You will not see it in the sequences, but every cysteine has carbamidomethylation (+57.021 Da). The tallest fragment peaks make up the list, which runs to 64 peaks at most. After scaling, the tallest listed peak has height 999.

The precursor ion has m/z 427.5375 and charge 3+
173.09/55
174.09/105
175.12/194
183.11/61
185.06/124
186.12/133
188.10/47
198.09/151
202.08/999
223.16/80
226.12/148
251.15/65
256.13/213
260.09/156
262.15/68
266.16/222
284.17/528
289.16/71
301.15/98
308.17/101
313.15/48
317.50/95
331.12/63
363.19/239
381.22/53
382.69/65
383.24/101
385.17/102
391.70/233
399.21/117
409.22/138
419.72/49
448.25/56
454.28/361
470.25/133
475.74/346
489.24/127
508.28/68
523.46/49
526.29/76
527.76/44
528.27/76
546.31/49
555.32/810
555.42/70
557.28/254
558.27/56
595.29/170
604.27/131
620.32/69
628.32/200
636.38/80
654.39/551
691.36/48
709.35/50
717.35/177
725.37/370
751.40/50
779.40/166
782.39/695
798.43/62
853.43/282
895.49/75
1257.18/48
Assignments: 175.12 y1; 188.10 a3; 198.09 b3-H2O; 226.12 internal PAG; 256.13 internal PAS; 260.09 internal SGD; 262.15 y2; 331.12 b4; 363.19 y7^2; 382.69 y8-H2O^2; 391.70 y8^2; 399.21 y3; 470.25 y4; 475.74 y10^2; 557.28 y5; 628.32 y6; 725.37 y7; 782.39 y8; 853.43 y9
Leading candidate: ASGDPAGPASAHSR - 99%
Modified residues: none; Monoisotopic mass: 1279.5905 Da; Precursor mass error: +0.1 ppm; Intensity explained: 37%; Bonds covered: 10 of 13; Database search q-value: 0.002; Source protein: Ferritin (FTMT, A0A8U0V3F9); Termini: one end was not made by the enzyme; Order taken from the database: A1-D4

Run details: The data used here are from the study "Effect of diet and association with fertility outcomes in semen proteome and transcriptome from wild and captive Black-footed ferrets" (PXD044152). The analysed material came from Mustela nigripes. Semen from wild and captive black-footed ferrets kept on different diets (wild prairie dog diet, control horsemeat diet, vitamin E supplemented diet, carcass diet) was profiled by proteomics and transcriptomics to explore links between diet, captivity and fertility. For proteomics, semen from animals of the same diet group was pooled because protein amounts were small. Digest: trypsin.